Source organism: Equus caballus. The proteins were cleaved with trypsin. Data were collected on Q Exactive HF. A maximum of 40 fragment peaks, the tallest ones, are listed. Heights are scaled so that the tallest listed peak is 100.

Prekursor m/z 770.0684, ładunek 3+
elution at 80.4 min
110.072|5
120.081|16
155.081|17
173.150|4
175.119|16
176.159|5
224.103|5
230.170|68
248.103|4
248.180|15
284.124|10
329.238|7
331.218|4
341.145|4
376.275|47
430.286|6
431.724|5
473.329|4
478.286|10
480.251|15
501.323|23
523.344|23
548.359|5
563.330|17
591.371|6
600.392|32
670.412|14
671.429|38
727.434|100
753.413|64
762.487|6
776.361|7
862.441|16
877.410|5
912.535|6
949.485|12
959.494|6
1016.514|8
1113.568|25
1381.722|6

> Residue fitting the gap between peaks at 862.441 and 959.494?
The gap is 97.053, which matches proline (P), residue mass 97.053.

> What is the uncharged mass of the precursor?
2307.183 Da; that is (m/z − 1.00728) times 3.

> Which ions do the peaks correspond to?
{"175.12": "y1", "563.33": "y5", "862.44": "y8", "431.72": "y8^2", "959.49": "y9", "480.25": "y9^2", "1016.51": "y10", "1113.57": "y11", "329.24": "b1", "430.29": "b2", "501.32": "b3", "600.39": "b4", "671.43": "b5", "912.54": "b8", "473.33": "a3", "284.12": "int PGE", "341.15": "int GPGE", "120.08": "imm F", "230.17": "tag ion"}

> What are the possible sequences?
[TMT6plex]-VTAVAPSGPGEPGPPSDAVFAR (0.99)
Probable co-eluting peptide: [TMT6plex]-NSETDTIIFIR/2 at m/z 769.42, with y4 548.36, y6 762.49, b5 776.36, b6 877.41